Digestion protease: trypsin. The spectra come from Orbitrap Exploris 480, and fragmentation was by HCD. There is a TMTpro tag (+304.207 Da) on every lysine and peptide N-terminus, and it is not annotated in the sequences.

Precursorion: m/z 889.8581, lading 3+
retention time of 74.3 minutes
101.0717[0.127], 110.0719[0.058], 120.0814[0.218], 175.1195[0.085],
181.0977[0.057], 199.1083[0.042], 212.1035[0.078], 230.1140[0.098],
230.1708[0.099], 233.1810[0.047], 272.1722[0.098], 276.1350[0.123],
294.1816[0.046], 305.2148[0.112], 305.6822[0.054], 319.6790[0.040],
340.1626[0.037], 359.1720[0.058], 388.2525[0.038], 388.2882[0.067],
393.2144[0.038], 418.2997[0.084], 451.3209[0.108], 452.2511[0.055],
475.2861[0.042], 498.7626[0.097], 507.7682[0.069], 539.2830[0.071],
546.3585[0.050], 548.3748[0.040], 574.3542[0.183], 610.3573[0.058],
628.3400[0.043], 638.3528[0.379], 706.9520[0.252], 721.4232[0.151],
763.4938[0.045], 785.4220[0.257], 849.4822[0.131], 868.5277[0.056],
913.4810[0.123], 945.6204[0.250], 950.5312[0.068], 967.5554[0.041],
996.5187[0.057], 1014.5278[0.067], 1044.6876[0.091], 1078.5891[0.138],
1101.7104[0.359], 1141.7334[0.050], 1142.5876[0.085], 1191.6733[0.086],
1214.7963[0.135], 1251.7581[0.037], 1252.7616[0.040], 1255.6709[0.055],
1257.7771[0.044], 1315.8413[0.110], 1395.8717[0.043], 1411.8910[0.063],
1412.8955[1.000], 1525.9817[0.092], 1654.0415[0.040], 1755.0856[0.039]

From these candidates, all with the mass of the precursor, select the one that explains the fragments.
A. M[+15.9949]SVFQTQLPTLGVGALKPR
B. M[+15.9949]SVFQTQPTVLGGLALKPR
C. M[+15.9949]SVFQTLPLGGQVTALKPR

M[+15.9949]SVFQTQLPTLGVGALKPR, choice A.

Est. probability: 99%
Peak annotations: y1 = 175.1195 | y2 = 272.1722 | y6 = 945.6204 | y7 = 1044.6876 | y8 = 1101.7104 | y9 = 1214.7963 | y10 = 1315.8413 | y11 = 1412.8955 | y11²⁺ = 706.9520 | y12 = 1525.9817 | y12²⁺ = 763.4938 | y13 = 1654.0415 | y14 = 1755.0856 | b1 = 452.2511 | b2 = 539.2830 | b3 = 638.3528 | b4 = 785.4220 | b5 = 913.4810 | b6 = 1014.5278 | b7 = 1142.5876 | b8 = 1255.6709 | y11-NH3 = 1395.8717 | b2-CH4SO = 475.2861 | b3-CH4SO = 574.3542 | b4-CH4SO = 721.4232 | b5-CH4SO = 849.4822 | b6-CH4SO = 950.5312 | b6-H2O = 996.5187 | b7-CH4SO = 1078.5891 | b8-CH4SO = 1191.6733 | a3 = 610.3573 | precursor-CH4SO³⁺ = 868.5277 | internal PT-H2O = 181.0977 | internal PT = 199.1083 | internal QT-H2O = 212.1035 | internal QT = 230.1140 | internal FQ = 276.1350 | Imm-Q = 101.0717 | Imm-F = 120.0814 | intact tag = 305.2148